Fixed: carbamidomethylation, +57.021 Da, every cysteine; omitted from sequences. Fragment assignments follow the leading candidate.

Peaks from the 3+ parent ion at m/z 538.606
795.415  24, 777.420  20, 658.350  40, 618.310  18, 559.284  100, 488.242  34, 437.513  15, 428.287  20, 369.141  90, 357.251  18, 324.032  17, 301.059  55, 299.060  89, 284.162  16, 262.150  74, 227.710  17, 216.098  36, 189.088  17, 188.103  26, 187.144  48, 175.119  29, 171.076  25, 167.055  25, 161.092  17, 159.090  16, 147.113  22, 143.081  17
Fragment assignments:
175.119  y1 +R
262.150  y2 +S
488.242  y4 +PE
559.284  y5 +A
658.350  y6 +V
795.415  y7 +H
216.098  b2 +NT
188.103  a2
Leading candidate: NTLTNQFHVAPESR (0.99)
Mods: none; Chemical formula: C69H108N22O23; Calculated mass: 1612.7958 Da; Source protein: Helicase ATP-binding domain-containing protein (drh-3, Q93413); Protein's organism: Caenorhabditis elegans; Neutral mass: 1612.796 Da

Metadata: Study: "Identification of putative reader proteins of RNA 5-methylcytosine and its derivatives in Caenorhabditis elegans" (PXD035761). Sampled organism(s): Caenorhabditis elegans. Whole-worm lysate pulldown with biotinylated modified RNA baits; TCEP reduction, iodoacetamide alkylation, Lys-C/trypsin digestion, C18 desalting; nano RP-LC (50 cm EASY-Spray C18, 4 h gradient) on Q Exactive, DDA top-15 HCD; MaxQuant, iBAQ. Sample conditions: material: whole worm lysate, RNA bait pulldown; time: gravid adult; medium: NGM plates with E. coli HB101. Protein digestion was performed with trypsin. Spectrometer: Q Exactive. The peak lists were processed by MaxQuant, which moves fragments of known charge to their 1+ m/z.